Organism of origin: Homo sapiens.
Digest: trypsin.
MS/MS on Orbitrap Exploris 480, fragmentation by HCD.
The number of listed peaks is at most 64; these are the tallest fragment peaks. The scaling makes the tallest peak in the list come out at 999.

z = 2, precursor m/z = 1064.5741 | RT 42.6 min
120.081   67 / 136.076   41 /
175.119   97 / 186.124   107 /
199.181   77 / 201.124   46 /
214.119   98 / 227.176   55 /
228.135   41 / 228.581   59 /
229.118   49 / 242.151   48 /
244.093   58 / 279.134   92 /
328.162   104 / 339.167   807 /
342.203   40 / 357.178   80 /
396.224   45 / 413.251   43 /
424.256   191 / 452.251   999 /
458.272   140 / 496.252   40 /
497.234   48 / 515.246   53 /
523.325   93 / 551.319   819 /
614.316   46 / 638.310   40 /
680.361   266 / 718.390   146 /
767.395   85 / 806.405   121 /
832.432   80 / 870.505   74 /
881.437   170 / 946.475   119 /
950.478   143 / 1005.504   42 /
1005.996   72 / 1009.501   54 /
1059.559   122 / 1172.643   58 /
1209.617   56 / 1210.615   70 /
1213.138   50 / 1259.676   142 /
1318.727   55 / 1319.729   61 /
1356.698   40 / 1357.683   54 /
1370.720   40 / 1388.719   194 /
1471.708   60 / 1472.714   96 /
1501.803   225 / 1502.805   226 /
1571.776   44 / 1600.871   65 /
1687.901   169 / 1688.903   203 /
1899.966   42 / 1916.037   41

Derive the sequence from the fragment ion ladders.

The precursor sits at m/z 1064.5741 with charge 2+, so the neutral mass is 2127.134 Da.

y ions read from the C-terminal end; the starting point is water plus a proton (19.018):
y1 175.119: +156.101 = R
y ion 458.272: +283.153 = an unresolved gap
y ion 718.390: +260.118 = possibly L/I + M(+15.99), or P + Y
y ion 832.432: +114.042 = N
y ion 946.475: +114.043 = N
y ion 1059.559: +113.084 = L/I
y ion 1172.643: +113.084 = L/I
y ion 1259.676: +87.033 = S
y ion 1388.719: +129.043 = E
y ion 1501.803: +113.084 = L/I
y ion 1600.871: +99.068 = V
y ion 1687.901: +87.030 = S
From: last y ion; to: whole peptide (MH+); difference: 440.24 = an unresolved gap

The b ladder begins at 1.007 (a proton) and is read from the N-terminus:
b2 214.119: +213.112 = possibly G + R, or N + V
b ion 328.162: +114.043 = a gap consistent with N, or G + G

From b 328.162, y 1687.901 and the neutral mass: 113.09 = L/I

Sequence with mass gaps: <213.112><114.043>LSVLESLLNN<260.118><283.153>R. Read L as L or I.

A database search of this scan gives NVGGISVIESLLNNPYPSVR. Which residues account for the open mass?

- NV: calculated 213.111, observed 213.112
- GG: calculated 114.043, observed 114.043
- PY: calculated 260.116, observed 260.118
- PSV: calculated 283.153, observed 283.153
Peptide mass: 2127.132 Da (calculated).

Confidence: 0.99
Explained peaks:
- Y immonium, 136.076
- y1+, 175.119
- a2+, 186.124
- b2+, 214.119
- internal GGI, 228.135
- b4+, 328.162
- internal VIE, 342.203
- y4+, 458.272
- y6+, 718.390
- y7+, 832.432
- y8+, 946.475
- y9+, 1059.559
- y10+, 1172.643
- y11+, 1259.676
- y12+, 1388.719
- y13+, 1501.803
- y13+ iso1, 1502.805
- y14+, 1600.871
- y15+, 1687.901
- y15+ iso1, 1688.903